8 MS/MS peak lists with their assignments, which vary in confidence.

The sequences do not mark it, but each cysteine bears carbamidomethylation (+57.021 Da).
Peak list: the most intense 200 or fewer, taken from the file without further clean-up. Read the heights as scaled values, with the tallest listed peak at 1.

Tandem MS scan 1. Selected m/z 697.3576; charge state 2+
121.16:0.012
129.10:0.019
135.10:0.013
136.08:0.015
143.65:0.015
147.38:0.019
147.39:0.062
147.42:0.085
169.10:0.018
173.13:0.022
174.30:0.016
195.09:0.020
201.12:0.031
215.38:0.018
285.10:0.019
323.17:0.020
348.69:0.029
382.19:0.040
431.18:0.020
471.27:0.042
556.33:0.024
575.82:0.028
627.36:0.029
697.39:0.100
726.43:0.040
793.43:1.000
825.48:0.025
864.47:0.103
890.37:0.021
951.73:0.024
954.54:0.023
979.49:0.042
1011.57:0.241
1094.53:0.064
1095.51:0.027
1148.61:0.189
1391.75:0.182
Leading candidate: VSLDDAPPGAPGAAR
Match probability: 90%
Calculated monoisotopic mass: 1392.6997 Da | Matched intensity: 51%
Peak labels: 471.27 y5, 348.69 y8^2, 793.43 y9, 864.47 y10, 979.49 y11, 1094.53 y12, 169.10 b2-H2O, 173.13 internal SL-CO, 201.12 internal SL, 323.17 internal APPG

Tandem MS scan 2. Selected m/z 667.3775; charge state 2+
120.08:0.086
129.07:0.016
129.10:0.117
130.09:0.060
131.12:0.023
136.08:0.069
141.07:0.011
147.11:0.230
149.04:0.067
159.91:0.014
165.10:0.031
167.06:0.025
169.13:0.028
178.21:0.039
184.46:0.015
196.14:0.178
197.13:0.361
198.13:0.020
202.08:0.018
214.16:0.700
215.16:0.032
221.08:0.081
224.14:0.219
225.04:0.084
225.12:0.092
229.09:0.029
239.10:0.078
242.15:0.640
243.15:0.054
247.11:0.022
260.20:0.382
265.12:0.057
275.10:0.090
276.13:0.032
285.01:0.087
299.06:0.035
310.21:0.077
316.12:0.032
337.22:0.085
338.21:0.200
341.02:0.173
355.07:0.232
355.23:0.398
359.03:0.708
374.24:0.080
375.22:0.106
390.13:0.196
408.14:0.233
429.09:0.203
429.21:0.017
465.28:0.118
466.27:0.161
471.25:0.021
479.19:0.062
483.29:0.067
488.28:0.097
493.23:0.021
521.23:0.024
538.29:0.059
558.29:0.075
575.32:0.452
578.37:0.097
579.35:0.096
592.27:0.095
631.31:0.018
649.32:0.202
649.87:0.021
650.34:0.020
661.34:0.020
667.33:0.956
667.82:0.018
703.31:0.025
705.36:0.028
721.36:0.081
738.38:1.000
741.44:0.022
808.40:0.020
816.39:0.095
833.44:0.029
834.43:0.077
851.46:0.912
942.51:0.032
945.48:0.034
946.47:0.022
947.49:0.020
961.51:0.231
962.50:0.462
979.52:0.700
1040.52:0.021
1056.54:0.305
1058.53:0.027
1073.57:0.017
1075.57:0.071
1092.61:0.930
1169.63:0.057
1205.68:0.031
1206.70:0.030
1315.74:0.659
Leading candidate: QLLQLYSNNLK
Match probability: 99%
Calculated monoisotopic mass: 1332.7402 Da | Matched intensity: 62%
Peak labels: 147.11 y1, 260.20 y2, 374.24 y3, 488.28 y4, 575.32 y5, 738.38 y6, 851.46 y7, 979.52 y8, 1092.61 y9, 242.15 b2, 355.23 b3, 483.29 b4, 129.10 y1-H2O, 130.09 y1-NH3, 471.25 y4-NH3, 558.29 y5-NH3, 721.36 y6-NH3, 834.43 y7-NH3, 961.51 y8-H2O, 962.50 y8-NH3, 1075.57 y9-NH3, 538.29 y9-NH3^2, 224.14 b2-H2O, 225.12 b2-NH3, 337.22 b3-H2O, 338.21 b3-NH3, 465.28 b4-H2O, 466.27 b4-NH3, 578.37 b5-H2O, 579.35 b5-NH3, 942.51 b8-H2O, 1056.54 b9-H2O, 1169.63 b10-H2O, 214.16 a2, 202.08 internal SN, 229.09 internal NN, 316.12 internal SNN, 429.21 internal SNNL, 479.19 internal YSNN, 136.08 Y immonium, 215.16 a2+i, 243.15 b2+i

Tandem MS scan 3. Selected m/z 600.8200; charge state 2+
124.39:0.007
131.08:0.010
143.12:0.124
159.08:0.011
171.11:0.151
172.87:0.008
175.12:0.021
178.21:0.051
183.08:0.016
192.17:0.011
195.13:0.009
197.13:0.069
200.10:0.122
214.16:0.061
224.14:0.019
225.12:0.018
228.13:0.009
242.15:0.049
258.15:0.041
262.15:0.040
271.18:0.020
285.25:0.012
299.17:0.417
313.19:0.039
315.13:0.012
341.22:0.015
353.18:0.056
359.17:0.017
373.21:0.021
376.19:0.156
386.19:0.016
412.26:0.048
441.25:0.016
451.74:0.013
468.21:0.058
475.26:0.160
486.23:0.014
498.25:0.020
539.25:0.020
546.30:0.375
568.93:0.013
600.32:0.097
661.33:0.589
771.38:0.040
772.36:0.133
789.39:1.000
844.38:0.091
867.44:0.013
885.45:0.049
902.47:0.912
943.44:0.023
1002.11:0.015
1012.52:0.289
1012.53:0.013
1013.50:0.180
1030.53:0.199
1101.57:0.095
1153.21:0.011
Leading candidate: VAQLQDAVNSR
Match probability: 99%
Calculated monoisotopic mass: 1199.6258 Da | Matched intensity: 87%
Peak labels: 175.12 y1, 262.15 y2, 376.19 y3, 475.26 y4, 546.30 y5, 661.33 y6, 789.39 y7, 902.47 y8, 451.74 y8^2, 1030.53 y9, 1101.57 y10, 171.11 b2, 299.17 b3, 412.26 b4, 359.17 y3-NH3, 771.38 y7-H2O, 772.36 y7-NH3, 386.19 y7-H2O^2, 1012.52 y9-H2O, 1013.50 y9-NH3, 143.12 a2, 271.18 a3, 200.10 internal AQ, 214.16 internal QL-CO, 242.15 internal QL, 313.19 internal AQL, 315.13 internal QDA, 441.25 internal AQLQ

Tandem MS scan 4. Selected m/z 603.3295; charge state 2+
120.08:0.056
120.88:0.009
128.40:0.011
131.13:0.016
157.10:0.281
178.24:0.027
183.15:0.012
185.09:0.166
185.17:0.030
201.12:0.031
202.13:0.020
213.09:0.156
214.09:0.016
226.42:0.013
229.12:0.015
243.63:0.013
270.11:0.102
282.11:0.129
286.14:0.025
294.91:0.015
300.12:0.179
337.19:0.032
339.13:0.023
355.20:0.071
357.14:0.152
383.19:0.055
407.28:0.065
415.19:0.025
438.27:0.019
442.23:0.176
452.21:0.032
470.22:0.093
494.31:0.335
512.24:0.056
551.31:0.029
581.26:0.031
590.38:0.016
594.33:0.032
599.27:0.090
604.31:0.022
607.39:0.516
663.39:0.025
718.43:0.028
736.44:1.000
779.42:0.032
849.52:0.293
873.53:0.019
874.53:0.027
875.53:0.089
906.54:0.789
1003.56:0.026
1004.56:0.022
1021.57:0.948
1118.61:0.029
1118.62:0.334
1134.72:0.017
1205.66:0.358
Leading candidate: (ac)-AADLVDYKIR
Match probability: 60%
Alternatives: anything else, probability 40%
Peak labels: 906.54 y7, 1021.57 y8, 185.09 b2, 300.12 b3, 1003.56 y8-H2O, 1004.56 y8-NH3, 282.11 b3-H2O, 157.10 a2, 594.33 precursor-H2O^2, 1205.66 precursor

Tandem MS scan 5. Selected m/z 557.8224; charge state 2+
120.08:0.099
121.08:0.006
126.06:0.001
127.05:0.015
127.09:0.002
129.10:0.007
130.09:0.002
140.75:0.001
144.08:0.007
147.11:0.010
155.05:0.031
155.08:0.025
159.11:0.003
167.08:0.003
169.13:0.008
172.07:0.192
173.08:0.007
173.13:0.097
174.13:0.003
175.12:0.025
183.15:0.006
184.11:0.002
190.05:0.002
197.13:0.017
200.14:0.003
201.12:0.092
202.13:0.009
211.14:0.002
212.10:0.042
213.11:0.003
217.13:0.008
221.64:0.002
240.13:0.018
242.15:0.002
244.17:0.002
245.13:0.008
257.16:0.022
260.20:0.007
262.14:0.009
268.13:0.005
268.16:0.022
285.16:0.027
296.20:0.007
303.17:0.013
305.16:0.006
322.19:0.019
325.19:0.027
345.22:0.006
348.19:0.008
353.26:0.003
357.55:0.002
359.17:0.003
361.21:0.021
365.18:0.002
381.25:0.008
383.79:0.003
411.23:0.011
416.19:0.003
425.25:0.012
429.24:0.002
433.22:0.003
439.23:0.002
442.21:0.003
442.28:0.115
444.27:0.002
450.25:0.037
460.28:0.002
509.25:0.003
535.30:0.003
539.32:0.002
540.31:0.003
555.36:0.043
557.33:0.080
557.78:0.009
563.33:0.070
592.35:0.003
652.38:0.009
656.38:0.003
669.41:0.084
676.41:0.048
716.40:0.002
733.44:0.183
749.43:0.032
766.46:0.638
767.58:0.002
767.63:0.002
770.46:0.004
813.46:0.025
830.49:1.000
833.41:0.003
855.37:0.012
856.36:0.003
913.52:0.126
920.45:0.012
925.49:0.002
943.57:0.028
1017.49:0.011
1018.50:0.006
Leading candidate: GNLPGLLQFR
Match probability: 99%
Calculated monoisotopic mass: 1113.6295 Da | Matched intensity: 54%
Peak labels: 175.12 y1, 322.19 y2, 450.25 y3, 563.33 y4, 676.41 y5, 733.44 y6, 830.49 y7, 943.57 y8, 172.07 b2, 285.16 b3, 439.23 b5, 305.16 y2-NH3, 433.22 y3-NH3, 813.46 y7-NH3, 155.05 b2-NH3, 268.13 b3-NH3, 365.18 b4-NH3, 144.08 a2, 257.16 a3, 127.09 internal PG-CO, 155.08 internal PG, 183.15 internal LP-CO, 211.14 internal LP, 242.15 internal LQ, 268.16 internal LPG, 325.19 internal NLP, 381.25 internal LPGL, 656.38 internal PGLLQF, 120.08 F immonium, 121.08 F immonium+i, 173.08 b2+i

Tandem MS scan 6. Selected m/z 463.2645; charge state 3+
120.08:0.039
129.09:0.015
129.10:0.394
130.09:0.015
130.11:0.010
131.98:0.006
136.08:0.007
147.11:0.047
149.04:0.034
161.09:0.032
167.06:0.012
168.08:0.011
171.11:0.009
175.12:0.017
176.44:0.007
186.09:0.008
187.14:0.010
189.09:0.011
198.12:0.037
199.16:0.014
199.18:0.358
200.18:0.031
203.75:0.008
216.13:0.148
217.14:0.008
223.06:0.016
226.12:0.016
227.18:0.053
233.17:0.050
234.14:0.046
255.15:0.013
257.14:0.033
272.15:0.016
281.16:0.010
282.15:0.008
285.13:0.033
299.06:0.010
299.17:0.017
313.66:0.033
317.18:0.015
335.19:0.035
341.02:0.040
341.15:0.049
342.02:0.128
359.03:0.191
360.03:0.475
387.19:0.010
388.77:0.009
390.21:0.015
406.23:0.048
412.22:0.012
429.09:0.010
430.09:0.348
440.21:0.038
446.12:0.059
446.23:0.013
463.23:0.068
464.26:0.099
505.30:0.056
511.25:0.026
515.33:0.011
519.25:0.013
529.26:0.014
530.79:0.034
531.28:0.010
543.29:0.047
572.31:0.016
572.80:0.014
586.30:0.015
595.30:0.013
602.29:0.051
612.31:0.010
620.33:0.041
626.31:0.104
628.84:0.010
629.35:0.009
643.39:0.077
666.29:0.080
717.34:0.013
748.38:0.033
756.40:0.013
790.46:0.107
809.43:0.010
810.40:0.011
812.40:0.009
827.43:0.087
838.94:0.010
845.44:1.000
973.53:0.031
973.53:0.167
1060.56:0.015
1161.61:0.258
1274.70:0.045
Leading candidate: LITSKPQDVATSK
Match probability: 99%
Calculated monoisotopic mass: 1386.7718 Da | Matched intensity: 56%
Peak labels: 147.11 y1, 234.14 y2, 335.19 y3, 406.23 y4, 505.30 y5, 620.33 y6, 748.38 y7, 845.44 y8, 973.53 y9, 1060.56 y10, 530.79 y10^2, 1161.61 y11, 1274.70 y12, 227.18 b2, 129.10 y1-H2O, 130.09 y1-NH3, 216.13 y2-H2O, 317.18 y3-H2O, 827.43 y8-H2O, 572.31 y11-H2O^2, 572.80 y11-NH3^2, 628.84 y12-H2O^2, 199.18 a2, 161.09 internal TS-CO, 171.11 internal VA, 189.09 internal TS, 198.12 internal PQ-CO, 226.12 internal PQ, 341.15 internal PQD, 387.19 internal DVAT, 440.21 internal PQDV, 511.25 internal PQDVA, 130.11 y1-H2O+i, 200.18 a2+i, 217.14 y2-H2O+i

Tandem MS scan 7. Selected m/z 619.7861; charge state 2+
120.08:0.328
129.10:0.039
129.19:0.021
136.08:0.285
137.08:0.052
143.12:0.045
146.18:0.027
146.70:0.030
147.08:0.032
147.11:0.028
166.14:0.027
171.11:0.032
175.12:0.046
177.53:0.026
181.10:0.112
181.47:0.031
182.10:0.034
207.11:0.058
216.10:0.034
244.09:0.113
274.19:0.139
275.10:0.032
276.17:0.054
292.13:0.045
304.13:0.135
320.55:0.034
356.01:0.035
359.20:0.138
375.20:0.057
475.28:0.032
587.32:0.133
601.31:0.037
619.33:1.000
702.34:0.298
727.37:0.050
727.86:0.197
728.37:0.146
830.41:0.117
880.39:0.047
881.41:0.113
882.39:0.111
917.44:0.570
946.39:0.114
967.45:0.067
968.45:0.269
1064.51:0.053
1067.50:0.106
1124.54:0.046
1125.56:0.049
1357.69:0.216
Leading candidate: SSFSQDLDSPR
Match probability: 99%
Calculated monoisotopic mass: 1237.5575 Da | Matched intensity: 32%
Peak labels: 175.12 y1, 359.20 y3, 587.32 y5, 702.34 y6, 830.41 y7, 917.44 y8, 1064.51 y9, 304.13 b3-H2O, 147.08 a2, 120.08 F immonium

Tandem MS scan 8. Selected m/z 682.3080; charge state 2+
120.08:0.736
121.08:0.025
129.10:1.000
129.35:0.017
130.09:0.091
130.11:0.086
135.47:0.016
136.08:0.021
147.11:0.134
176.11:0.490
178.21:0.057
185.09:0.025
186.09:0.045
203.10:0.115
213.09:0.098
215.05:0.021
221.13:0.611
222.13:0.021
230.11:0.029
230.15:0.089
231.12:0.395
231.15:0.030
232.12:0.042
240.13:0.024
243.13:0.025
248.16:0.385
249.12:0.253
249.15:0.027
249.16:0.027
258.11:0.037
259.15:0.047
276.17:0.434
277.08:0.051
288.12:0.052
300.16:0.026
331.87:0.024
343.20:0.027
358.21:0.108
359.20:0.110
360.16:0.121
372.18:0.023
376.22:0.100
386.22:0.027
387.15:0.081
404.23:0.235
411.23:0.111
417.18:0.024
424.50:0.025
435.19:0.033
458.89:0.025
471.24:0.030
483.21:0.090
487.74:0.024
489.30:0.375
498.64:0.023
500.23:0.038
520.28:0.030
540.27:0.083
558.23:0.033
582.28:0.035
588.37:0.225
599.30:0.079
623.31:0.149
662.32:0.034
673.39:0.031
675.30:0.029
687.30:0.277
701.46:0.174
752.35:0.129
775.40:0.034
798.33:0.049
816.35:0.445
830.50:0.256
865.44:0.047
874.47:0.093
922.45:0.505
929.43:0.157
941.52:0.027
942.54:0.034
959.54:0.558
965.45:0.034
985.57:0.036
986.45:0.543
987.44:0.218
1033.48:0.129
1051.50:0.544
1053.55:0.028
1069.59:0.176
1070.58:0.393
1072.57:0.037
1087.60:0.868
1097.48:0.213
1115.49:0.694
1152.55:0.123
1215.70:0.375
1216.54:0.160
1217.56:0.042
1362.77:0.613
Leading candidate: FTEGLEM(ox)EYTK
Match probability: 99%
Calculated monoisotopic mass: 1362.6013 Da | Matched intensity: 51%
Peak labels: 147.11 y1, 248.16 y2, 411.23 y3, 540.27 y4, 687.30 y5, 816.35 y6, 929.43 y7, 986.45 y8, 1115.49 y9, 1216.54 y10, 249.12 b2, 435.19 b4, 129.10 y1-H2O, 130.09 y1-NH3, 230.15 y2-H2O, 623.31 y5-CH4SO, 752.35 y6-CH4SO, 798.33 y6-H2O, 922.45 y8-CH4SO, 1051.50 y9-CH4SO, 1097.48 y9-H2O, 231.12 b2-H2O, 360.16 b3-H2O, 417.18 b4-H2O, 221.13 a2, 288.12 internal TEG, 300.16 internal EGL, 120.08 F immonium, 136.08 Y immonium, 121.08 F immonium+i, 130.11 y1-H2O+i, 232.12 b2-H2O+i, 249.16 y2+i

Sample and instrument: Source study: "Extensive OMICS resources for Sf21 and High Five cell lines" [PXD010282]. Species in the dataset: Spodoptera frugiperda and Trichoplusia ni. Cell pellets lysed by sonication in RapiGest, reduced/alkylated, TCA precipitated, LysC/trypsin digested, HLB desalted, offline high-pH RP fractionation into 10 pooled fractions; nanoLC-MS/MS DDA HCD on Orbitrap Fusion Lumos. The digestion used trypsin. Note that fragments of known charge are reported as if singly charged.